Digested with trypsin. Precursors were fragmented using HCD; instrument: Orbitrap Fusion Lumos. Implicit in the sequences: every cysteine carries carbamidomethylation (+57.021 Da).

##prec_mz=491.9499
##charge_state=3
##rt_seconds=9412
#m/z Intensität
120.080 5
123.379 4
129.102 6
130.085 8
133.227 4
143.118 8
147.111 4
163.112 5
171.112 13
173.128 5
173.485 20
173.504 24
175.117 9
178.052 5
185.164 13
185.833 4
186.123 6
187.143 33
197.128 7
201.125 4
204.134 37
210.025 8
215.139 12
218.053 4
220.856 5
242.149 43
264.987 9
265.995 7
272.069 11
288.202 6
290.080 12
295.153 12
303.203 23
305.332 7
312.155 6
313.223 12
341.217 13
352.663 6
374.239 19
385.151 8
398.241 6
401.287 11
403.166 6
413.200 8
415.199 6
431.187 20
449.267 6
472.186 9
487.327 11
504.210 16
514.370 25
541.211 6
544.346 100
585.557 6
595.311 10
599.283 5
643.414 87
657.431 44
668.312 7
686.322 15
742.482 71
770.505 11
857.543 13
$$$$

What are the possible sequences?
* TIECISLIGLAVGK [99%]

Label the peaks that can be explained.
y1 = 147.11; y2 = 204.13; y3 = 303.20; y4 = 374.24; y5 = 487.33; y6 = 544.35; y7 = 657.43; y8 = 770.51; y9 = 857.54; b2 = 215.14; b4 = 504.21; y1-H2O = 129.10; y1-NH3 = 130.09; y2-H2O = 186.12; b2-H2O = 197.13; b5-H2O = 599.28; b6-H2O = 686.32; a2 = 187.14; int IEC-H2O = 385.15; int IEC = 403.17
Probably mixed in: AGLVELLLR, charge 2, m/z 492.32; its peaks: y1 = 175.12; b3 = 242.15; y2 = 288.20; b4 = 341.22; y3 = 401.29; y4 = 514.37; y5 = 643.41; y6 = 742.48